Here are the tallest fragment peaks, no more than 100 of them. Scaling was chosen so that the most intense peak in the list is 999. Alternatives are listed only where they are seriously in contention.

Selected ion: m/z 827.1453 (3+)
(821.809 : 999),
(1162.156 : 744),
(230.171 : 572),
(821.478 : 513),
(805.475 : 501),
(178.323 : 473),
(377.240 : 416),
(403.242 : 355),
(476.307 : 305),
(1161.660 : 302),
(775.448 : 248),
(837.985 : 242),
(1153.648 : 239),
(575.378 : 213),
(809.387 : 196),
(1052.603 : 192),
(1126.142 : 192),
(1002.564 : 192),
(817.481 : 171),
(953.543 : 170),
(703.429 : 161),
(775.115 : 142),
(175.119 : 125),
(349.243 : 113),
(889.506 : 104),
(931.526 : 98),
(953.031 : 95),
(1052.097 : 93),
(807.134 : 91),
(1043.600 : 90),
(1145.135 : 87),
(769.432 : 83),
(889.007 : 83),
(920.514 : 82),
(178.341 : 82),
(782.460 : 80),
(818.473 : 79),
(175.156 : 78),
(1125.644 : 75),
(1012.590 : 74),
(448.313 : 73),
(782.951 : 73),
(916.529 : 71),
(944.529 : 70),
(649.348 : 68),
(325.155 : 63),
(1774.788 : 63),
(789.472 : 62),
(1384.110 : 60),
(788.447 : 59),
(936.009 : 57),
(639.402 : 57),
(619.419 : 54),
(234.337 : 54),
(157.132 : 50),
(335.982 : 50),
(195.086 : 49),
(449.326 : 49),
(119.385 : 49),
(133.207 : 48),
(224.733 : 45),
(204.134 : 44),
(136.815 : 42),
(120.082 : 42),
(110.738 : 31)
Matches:
1. (+229.16)-FVVQNVSAQK(+229.16)DGEK(+229.16)SR 99%
Elemental formula: C100[13C]12H186N27[15N]3O32
Monoisotopic mass: 2478.4163 Da
Precursor mass error: -0.9 ppm
Taxon: Homo sapiens
Neutral mass: 2478.414 Da
Assigned peaks:
120.082,imm F
175.119,y1+
230.171,whole tag
349.243,a1+
377.240,b1+
403.242,y5++
448.313,a2+
476.307,b2+
575.378,b3+
619.419,y3+
703.429,b4+
782.460,y10++
788.447,y5-NH3+
805.475,y5+
817.481,b5+
821.478,precursor-NH3+++
821.809,precursor-NH3+++ iso1
837.985,b11++
889.007,y12++
889.506,y12++ iso1
916.529,b6+
920.514,y6+
944.529,y13-NH3++
953.031,y13++
1002.564,y14++
1043.600,y15-NH3++
1052.097,y15++
1052.603,y15++ iso1

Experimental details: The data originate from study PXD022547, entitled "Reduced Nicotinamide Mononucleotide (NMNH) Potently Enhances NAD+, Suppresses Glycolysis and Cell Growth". The biological material was derived from Homo sapiens. Sample details: material: cultured cells. Proteolytic enzyme: trypsin. For these measurements the instrument was Orbitrap Fusion Lumos and fragmentation was done by HCD.